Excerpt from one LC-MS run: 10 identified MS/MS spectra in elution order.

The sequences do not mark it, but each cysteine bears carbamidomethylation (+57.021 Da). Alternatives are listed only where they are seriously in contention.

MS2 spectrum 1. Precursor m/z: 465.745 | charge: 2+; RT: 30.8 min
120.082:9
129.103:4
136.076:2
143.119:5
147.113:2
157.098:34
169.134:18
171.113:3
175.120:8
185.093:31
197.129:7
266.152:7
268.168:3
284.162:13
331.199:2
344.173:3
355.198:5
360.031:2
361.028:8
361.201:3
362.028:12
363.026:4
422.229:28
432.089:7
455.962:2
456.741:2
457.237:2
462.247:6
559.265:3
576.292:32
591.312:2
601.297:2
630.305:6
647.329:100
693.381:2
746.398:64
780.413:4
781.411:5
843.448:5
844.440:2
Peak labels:
y1 +R	175.120
y2 +W	361.201
y3 +T	462.247
y4 +N	576.292
y5 +A	647.329
y6 +V	746.398
y7 +P	843.448
y7^2	422.229
b2 +SP	185.093
b3 +V	284.162
b4 +A	355.198
y2-17	344.173
y4-17	559.265
y5-17	630.305
b3-18	266.152
a2	157.098
parent-18^2	456.741
VA-28 internal	143.119
PV-28 internal	169.134
VA internal	171.113
PV internal	197.129
PVA internal	268.168
Top hit: SPVANTWR, 99%

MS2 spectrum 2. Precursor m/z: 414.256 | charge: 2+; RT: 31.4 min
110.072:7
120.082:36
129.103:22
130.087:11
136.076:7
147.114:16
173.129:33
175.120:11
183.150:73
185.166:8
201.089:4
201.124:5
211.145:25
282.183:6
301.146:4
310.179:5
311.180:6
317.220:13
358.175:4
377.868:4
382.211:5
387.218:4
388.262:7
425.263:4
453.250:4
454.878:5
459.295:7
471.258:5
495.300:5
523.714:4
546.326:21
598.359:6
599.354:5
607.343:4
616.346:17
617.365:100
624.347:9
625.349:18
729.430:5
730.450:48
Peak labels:
y1 +K	147.114
y3 +GL	317.220
y4 +A	388.262
y5 +A	459.295
y6 +S	546.326
y7 +A	617.365
y8 +L	730.450
b2 +PL	211.145
b3 +A	282.183
y1-18	129.103
y1-17	130.087
y7-18	599.354
a2	183.150
Top hit: PLASAAGLK, 99%

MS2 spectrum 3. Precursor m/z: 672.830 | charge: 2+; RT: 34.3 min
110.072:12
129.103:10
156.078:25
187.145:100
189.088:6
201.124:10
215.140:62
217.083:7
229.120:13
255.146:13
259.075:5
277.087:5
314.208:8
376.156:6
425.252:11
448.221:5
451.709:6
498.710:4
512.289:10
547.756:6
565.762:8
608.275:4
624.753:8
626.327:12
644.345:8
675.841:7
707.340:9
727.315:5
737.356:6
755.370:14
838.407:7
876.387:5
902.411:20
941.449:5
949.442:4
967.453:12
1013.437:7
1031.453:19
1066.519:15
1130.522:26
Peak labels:
y1 +H	156.078
y2 +V	255.146
y4 +GL	425.252
y5 +S	512.289
y6 +N	626.327
y7 +E	755.370
y8 +M[Oxidation]	902.411
y8^2	451.709
y9 +E	1031.453
y10 +V	1130.522
y10^2	565.762
b2 +TI	215.140
b3 +V	314.208
y7-18	737.356
y8-64	838.407
y9-64	967.453
y9-18	1013.437
y10-64	1066.519
a2	187.145
VE-28 internal	201.124
VE internal	229.120
EM[Oxidation]-18 internal	259.075
EM[Oxidation] internal	277.087
VEM[Oxidation] internal	376.156
H immonium	110.072
Top hit: TIVEM[Oxidation]ENSGLVH, 99%

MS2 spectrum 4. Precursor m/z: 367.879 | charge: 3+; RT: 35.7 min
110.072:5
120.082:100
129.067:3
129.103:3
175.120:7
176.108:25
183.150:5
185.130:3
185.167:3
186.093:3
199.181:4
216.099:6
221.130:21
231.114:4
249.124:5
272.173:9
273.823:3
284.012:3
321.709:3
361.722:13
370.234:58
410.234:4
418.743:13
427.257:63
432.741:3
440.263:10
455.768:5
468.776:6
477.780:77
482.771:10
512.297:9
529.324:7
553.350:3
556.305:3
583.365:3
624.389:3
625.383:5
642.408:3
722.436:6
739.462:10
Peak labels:
y1 +R	175.120
y2 +P	272.173
y4 +TR	529.324
y5 +L	642.408
y5^2	321.709
y6 +P	739.462
y6^2	370.234
y7^2 +N	427.257
y8^2 +T	477.780
b2 +FT	249.124
y4-17	512.297
y5-17	625.383
y6-17	722.436
y6-17^2	361.722
y7-17^2	418.743
y8-18^2	468.776
b2-18	231.114
a2	221.130
TN internal	216.099
F immonium	120.082
Top hit: FTNPLTRPR, 99%

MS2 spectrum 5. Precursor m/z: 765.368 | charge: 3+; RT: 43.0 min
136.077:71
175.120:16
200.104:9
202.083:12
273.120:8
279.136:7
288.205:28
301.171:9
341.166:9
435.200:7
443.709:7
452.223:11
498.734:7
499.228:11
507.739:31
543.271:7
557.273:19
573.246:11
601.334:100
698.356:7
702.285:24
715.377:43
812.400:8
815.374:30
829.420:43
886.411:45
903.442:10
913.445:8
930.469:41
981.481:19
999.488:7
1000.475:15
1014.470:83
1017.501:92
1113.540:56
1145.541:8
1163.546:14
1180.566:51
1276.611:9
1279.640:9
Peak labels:
y1 +R	175.120
y2 +L	288.205
y5 +PSE	601.334
y5^2	301.171
y6 +N	715.377
y7 +N	829.420
y8 +T	930.469
y9 +S	1017.501
y10 +Y	1180.566
y11 +V	1279.640
b2 +SN	202.083
b3 +A	273.120
b5 +YH	573.246
b6 +E	702.285
b7 +L	815.374
b8 +A	886.411
b8^2	443.709
b9 +Q	1014.470
b9^2	507.739
b10 +V	1113.540
b10^2	557.273
b11 +Y	1276.611
y6-17	698.356
y7-17	812.400
y8-17	913.445
y9-18	999.488
y9-17	1000.475
y10-17	1163.546
b8-17^2	435.200
b9-18^2	498.734
b9-17^2	499.228
AQ internal	200.104
Y immonium	136.077
Top hit: SNAYHELAQVYSTNNPSELR at M+1, 90%

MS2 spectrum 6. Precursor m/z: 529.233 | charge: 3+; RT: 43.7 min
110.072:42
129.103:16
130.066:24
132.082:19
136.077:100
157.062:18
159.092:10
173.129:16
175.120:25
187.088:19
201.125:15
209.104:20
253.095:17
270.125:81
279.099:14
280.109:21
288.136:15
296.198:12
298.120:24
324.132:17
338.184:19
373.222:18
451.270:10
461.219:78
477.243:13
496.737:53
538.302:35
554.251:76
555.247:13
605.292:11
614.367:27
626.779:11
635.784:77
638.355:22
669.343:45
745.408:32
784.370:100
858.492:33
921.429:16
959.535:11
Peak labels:
y1 +R	175.120
y2 +Y	338.184
y3 +I	451.270
y4 +S	538.302
y5 +M	669.343
y6 +D	784.370
y7 +H	921.429
y7^2	461.219
y8^2 +A	496.737
y9^2 +D	554.251
y10^2 +Y	635.784
y10-18^2	626.779
b2-18	298.120
a2	288.136
SI-28 internal	173.129
SI internal	201.125
AH internal	209.104
HD internal	253.095
YD internal	279.099
DAH internal	324.132
H immonium	110.072
Y immonium	136.077
W immonium	159.092
Top hit: EWYDAHDMSIYR, 99%

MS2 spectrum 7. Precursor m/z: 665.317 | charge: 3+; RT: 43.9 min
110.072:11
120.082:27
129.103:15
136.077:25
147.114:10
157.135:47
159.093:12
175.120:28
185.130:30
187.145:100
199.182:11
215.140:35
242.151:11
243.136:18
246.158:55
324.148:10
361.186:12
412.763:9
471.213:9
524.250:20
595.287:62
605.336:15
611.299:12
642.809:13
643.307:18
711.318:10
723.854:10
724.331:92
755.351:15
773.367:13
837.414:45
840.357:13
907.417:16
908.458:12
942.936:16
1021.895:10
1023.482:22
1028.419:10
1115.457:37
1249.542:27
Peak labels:
y1 +R	175.120
y2 +A	246.158
y3 +D	361.186
y4 +Y	524.250
y5 +A	595.287
y6 +E	724.331
y7 +I	837.414
y8 +A	908.458
y9 +N[Deamidated]	1023.482
y11^2 +PT	611.299
y15^2	755.351
b2 +AI	185.130
b3 +G	242.151
b9	773.367
a2	157.135
IE-28 internal	215.140
IE internal	243.136
Y immonium	136.077
W immonium	159.093
Top hit: AIGGWSGGSPTN[Deamidated]AIEAYDAR, 99%

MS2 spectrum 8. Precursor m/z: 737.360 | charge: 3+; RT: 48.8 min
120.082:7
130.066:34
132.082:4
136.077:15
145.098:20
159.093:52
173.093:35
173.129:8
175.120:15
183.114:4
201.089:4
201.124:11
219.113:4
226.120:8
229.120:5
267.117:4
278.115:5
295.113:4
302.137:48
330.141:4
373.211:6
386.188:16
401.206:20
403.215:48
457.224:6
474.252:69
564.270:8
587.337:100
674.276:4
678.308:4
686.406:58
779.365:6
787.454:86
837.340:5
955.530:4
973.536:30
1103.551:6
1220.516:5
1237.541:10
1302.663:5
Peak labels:
y1 +R	175.120
y3 +PM	403.215
y4 +A	474.252
y5 +I	587.337
y6 +V	686.406
y7 +T	787.454
y8 +W	973.536
y11 +SNQ	1302.663
b2 +TA	173.093
b3 +E	302.137
b4 +V	401.206
b5 +Y	564.270
b6 +N	678.308
b7 +T	779.365
b11	1237.541
y3-17	386.188
y4-17	457.224
y8-18	955.530
b11-17	1220.516
a2	145.098
a4	373.211
TV-28 internal	173.129
TV-18 internal	183.114
AE internal	201.089
TV internal	201.124
EV internal	229.120
YN internal	278.115
SNQ internal	330.141
Y immonium	136.077
W immonium	159.093
Top hit: TAEVYNTESNQWTVIAPMR, 99%

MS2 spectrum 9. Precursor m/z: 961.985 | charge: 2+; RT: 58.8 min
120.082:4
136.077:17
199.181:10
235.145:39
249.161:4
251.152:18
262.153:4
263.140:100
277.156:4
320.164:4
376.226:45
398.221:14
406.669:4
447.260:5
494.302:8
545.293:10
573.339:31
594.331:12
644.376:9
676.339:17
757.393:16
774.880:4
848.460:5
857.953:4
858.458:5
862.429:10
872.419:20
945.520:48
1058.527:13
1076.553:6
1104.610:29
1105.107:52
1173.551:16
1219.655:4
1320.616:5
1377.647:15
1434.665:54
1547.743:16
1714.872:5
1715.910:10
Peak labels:
y4	447.260
y5 +F	594.331
y6 +Y	757.393
y7 +D	872.419
y9 +SV	1058.527
y10 +D	1173.551
y11 +F	1320.616
y12 +G	1377.647
y13 +G	1434.665
y14 +I	1547.743
b2 +VY	263.140
b3 +I	376.226
a2	235.145
YI-28 internal	249.161
YI internal	277.156
F immonium	120.082
Y immonium	136.077
Top hit: VYIIGGFDSVDYFNSVK, 99%

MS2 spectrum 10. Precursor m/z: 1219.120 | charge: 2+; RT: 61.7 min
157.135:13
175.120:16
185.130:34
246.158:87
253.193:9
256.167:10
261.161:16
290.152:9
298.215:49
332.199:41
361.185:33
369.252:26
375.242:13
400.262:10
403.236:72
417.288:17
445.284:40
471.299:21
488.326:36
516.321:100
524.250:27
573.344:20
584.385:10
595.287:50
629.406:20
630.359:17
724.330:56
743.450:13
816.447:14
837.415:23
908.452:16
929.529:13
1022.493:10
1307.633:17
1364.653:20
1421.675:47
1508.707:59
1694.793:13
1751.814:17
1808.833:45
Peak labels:
y1 +R	175.120
y2 +A	246.158
y3 +D	361.185
y4 +Y	524.250
y5 +A	595.287
y6 +E	724.330
y7 +I	837.415
y8 +A	908.452
y9 +N	1022.493
y12 +SPT	1307.633
y13 +G	1364.653
y14 +G	1421.675
y15 +S	1508.707
y16 +W	1694.793
y17 +G	1751.814
y18 +G	1808.833
b2 +AI	185.130
b3 +L	298.215
b4 +F	445.284
b5 +A	516.321
b6 +I	629.406
b8 +GG	743.450
b9 +W	929.529
a2	157.135
a4	417.288
a5	488.326
LF internal	261.161
LFA internal	332.199
Top hit: AILFAIGGWSGGSPTNAIEAYDAR, 99%

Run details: The specimen is from Homo sapiens. Peptide fragmentation: HCD.